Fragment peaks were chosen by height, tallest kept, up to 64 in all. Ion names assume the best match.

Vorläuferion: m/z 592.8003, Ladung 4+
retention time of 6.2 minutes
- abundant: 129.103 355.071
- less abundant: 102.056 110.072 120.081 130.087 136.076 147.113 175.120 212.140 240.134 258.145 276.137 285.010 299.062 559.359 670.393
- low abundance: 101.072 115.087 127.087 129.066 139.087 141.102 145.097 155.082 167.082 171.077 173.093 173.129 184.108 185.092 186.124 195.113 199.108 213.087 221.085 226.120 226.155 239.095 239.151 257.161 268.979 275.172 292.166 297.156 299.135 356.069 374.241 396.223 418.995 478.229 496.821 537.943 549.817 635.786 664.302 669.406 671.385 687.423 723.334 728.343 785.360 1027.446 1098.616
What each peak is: [(147.113, "y1+ +K"), (275.172, "y2+ +Q"), (374.241, "y3+ +V"), (559.359, "y5+ +GK"), (687.423, "y6+ +Q"), (1098.616, "y10+"), (549.817, "y10++"), (671.385, "y12++ +KD"), (276.137, "b2+ +M[Oxidation]K"), (664.302, "b6+"), (1027.446, "b9+ +EAY"), (635.786, "b11++ +KD"), (129.103, "y1-H2O+"), (130.087, "y1-NH3+"), (257.161, "y2-H2O+"), (258.145, "y2-NH3+"), (670.393, "y6-NH3+"), (212.140, "b2-CH4SO+"), (299.135, "PSN internal"), (478.229, "AYKD internal"), (101.072, "imm. Q"), (102.056, "imm. E"), (136.076, "imm. Y")]
Peptide call: M[Oxidation]KTATDEAYKDPSNLQGKVQK
Confidence: 90%
Modified residues: oxidation on M1
Calculated mass: 2367.1740 Da
Error: -0.8 ppm
Explained intensity: 47%
Bond coverage: 9 of 20
Source protein: Spectrin alpha chain, non-erythrocytic 1 (SPTAN1, Q13813)
Location: 593-613
Residues the ladder does not order: M1-K2, T3-D6, E7-Y9, K10-D11, P12-L15, G17-K18

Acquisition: Taxonomy: Homo sapiens. Recorded for this sample: material: primary fibroblasts; treatment: untreated control; extract: nuclear protein fraction; method: LC-MS/MS Q Exactive, data-dependent, label-free. For digestion, trypsin was used. Fragmentation type: HCD.